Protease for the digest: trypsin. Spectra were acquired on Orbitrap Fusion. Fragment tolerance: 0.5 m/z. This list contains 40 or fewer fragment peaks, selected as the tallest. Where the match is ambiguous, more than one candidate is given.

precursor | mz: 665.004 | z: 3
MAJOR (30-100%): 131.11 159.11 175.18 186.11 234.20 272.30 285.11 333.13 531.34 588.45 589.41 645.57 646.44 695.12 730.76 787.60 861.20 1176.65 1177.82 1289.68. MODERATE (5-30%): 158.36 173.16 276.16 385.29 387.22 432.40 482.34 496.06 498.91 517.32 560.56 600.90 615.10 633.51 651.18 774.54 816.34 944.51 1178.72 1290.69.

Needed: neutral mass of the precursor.
1991.990 Da, where the mass equals 3 times (m/z − 1.00728).

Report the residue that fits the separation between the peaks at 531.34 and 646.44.
For a gap of 115.10, the match is aspartate (D), with residue mass 115.03.

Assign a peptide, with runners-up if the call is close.
SANFNAVIGESEKDVKER
Conf.: 0.99

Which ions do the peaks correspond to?
131.11 [a2], 159.11 [b2], 175.18 [y1], 432.40 [y3], 496.06 [y8^2+], 517.32 [b5-NH3], 531.34 [y4], 560.56 [y9^2+], 645.57 [y11^2+], 646.44 [y5], 695.12 [y12^2+], 730.76 [y13^2+], 774.54 [y6], 787.60 [y14^2+], 861.20 [y15^2+], 944.51 [y17-H2O^2+], 1176.65 [y10], 1177.82 [y10 isotope], 1289.68 [y11], 1290.69 [y11 isotope]

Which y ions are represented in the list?
y1, y3, y4, y5, y6, y8, y9, y10, y11, y12, y13, y14 and y15.

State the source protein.
Luciferase-like protein (MSMEI_5564, I7GFN4), residues 235 to 252.

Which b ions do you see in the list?
b2.

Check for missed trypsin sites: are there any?
2, on the C-terminal side of K13 and K16.